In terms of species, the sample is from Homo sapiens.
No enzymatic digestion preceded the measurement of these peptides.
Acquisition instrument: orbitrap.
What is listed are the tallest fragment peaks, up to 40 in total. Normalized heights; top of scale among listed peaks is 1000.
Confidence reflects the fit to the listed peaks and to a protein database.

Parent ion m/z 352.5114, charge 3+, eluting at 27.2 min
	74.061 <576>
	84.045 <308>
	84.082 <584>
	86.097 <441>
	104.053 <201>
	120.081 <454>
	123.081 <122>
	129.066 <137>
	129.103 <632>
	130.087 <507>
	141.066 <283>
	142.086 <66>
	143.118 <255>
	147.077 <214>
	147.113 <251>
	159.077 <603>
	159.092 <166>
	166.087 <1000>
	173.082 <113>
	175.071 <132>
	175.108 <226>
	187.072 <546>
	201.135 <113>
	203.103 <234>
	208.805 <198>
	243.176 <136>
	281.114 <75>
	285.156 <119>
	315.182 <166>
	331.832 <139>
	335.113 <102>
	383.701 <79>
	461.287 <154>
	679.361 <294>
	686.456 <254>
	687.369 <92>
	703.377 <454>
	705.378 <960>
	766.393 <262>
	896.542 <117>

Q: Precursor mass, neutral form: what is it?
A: Applying (m/z − 1.00728) × 3 yields 1054.512 Da.

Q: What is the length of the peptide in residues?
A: Residue count: 9.

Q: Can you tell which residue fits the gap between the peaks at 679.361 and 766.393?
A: The gap amounts to 87.032; the matching residue is serine (S) at residue mass 87.032.

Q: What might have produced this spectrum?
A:
* TTSSSMWKK (99%)

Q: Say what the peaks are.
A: y1++ (74.061), immonium K-NH3 (84.082), immonium M (104.053), y1-H2O (129.103), y1-NH3 (130.087), y1 (147.113), immonium W (159.092), a2 (175.108), b2 (203.103), y6++ (383.701), y3 (461.287), y5 (679.361), y6 (766.393)

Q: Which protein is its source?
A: GATA zinc finger domain-containing protein 1 (GATAD1, Q8WUU5), residues 14 to 22.

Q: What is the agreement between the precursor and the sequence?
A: Referenced to the computed m/z of 352.5112, the error is +0.6 ppm.

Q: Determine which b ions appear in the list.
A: b2.